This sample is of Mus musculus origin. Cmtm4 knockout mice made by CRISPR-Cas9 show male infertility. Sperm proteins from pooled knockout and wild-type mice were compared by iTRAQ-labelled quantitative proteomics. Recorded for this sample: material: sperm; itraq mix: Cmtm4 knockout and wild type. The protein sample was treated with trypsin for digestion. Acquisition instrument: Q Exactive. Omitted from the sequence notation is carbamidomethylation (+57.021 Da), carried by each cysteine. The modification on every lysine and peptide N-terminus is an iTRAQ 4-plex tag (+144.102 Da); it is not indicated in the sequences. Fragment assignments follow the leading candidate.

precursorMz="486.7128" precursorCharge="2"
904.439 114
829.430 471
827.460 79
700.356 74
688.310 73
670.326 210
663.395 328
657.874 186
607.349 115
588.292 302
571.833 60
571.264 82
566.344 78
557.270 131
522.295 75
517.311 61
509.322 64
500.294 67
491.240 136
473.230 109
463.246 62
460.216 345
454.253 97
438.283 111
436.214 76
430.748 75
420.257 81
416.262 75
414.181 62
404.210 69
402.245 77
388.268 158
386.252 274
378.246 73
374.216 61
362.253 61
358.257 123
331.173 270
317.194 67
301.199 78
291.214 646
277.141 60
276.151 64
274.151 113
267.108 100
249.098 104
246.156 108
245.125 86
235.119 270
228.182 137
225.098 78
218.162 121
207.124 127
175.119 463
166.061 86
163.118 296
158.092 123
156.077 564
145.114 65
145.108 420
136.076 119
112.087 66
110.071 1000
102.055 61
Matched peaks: 156.077 -> y1 +H, 331.173 -> b2 +AD, 460.216 -> b3 +E, 557.270 -> b4 +P, 688.310 -> b5 +M, 267.108 -> y2-H2O, 102.055 -> E immonium, 110.071 -> H immonium, 145.108 -> whole tag
Suggested sequence: ADEPMEH
Est. probability: 0.95
Competing matches: none in contention
Mods: only the fixed ones
Theoretical neutral mass: 971.4140 Da
Mass error: -3.1 ppm
Cleavages seen: 5 of 6
Source protein: Proteasome subunit alpha type-1 (Psma1, Q9R1P4)
Position in protein: 257-263
Neutral mass: 971.411 Da
Order not fixed by the main ion series: A1-D2